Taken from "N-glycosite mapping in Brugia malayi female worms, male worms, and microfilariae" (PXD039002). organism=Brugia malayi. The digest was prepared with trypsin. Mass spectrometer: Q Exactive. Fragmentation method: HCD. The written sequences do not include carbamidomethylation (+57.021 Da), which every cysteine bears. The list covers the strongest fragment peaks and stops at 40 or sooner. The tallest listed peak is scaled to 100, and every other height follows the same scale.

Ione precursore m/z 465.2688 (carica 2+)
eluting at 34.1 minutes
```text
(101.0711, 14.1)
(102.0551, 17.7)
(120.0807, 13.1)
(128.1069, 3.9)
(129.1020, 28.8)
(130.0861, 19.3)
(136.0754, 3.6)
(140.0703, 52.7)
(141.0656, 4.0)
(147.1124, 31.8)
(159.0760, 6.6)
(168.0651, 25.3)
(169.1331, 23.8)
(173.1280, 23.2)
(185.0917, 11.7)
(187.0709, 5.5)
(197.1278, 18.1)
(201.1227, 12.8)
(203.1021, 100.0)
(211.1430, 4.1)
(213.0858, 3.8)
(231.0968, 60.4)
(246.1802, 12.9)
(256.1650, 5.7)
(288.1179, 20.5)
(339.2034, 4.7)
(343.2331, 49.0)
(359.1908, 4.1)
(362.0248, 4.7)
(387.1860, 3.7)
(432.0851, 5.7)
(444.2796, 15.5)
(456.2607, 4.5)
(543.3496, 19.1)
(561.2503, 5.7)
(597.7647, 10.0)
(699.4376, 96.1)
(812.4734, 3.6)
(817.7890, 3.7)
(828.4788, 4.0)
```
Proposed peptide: TEGVVTPVK
Confidence: very strong
Next best: none found
Modified residues: none; Mass error: +0.1 ppm; Bonds covered: 8 of 8; Precursor neutral mass: 928.523 Da; Residues whose order the peaks leave open: none
Matched peaks:
147.1124 y1
246.1802 y2
343.2331 y3
444.2796 y4
543.3496 y5
699.4376 y7
828.4788 y8
231.0968 b2
288.1179 b3
387.1860 b4
129.1020 y1-H2O
130.0861 y1-NH3
213.0858 b2-H2O
203.1021 a2
359.1908 a4
456.2607 parent-H2O^2+
159.0760 int EG-CO
169.1331 int PV-CO
173.1280 int VT-CO
187.0709 int EG
197.1278 int PV
201.1227 int VT
256.1650 int GVV
102.0551 immonium E